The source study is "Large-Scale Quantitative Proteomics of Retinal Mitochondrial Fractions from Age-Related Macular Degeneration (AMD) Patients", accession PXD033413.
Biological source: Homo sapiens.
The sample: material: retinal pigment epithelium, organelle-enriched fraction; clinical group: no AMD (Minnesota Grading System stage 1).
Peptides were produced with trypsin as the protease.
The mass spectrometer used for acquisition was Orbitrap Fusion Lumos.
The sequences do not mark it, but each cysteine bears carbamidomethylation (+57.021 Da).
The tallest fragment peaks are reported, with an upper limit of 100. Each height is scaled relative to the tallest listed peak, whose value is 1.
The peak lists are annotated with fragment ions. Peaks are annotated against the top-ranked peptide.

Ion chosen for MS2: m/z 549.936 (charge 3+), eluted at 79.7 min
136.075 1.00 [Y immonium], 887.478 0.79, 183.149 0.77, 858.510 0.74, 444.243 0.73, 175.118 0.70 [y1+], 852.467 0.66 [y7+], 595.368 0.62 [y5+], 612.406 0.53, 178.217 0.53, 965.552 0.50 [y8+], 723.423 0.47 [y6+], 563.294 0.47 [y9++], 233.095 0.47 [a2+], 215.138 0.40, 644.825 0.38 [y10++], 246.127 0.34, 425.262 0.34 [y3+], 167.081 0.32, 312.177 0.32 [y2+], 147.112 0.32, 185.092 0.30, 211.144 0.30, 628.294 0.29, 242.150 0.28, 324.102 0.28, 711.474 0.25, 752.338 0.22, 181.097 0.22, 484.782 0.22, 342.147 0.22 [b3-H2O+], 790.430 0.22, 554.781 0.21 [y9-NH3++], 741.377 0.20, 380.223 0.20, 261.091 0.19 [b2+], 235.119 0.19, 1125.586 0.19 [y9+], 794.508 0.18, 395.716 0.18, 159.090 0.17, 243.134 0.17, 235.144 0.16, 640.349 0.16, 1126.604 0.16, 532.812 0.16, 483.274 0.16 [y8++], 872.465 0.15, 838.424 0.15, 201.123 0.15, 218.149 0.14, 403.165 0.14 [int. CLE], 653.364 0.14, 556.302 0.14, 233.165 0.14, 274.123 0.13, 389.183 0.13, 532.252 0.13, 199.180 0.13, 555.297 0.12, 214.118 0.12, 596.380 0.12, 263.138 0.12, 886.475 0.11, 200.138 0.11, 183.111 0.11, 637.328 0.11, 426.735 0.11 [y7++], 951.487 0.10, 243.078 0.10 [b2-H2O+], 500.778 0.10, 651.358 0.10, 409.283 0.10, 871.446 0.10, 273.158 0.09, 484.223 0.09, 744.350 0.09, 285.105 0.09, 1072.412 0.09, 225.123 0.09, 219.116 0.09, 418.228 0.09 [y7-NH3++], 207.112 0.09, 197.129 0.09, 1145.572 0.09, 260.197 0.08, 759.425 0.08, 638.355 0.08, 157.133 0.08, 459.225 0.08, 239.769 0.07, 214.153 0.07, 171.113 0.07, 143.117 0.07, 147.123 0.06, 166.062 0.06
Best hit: EMVYCLEQGLIHR
Probability: 99%
Modifications: only the fixed ones; Explained intensity: 33%; Backbone bonds with an ion: 10 of 12; Protein: Tuberin (TSC2, P49815); Residues: 787-799; Neutral mass: 1646.786 Da; Order not fixed by the main ion series: E1-M2, G9-L10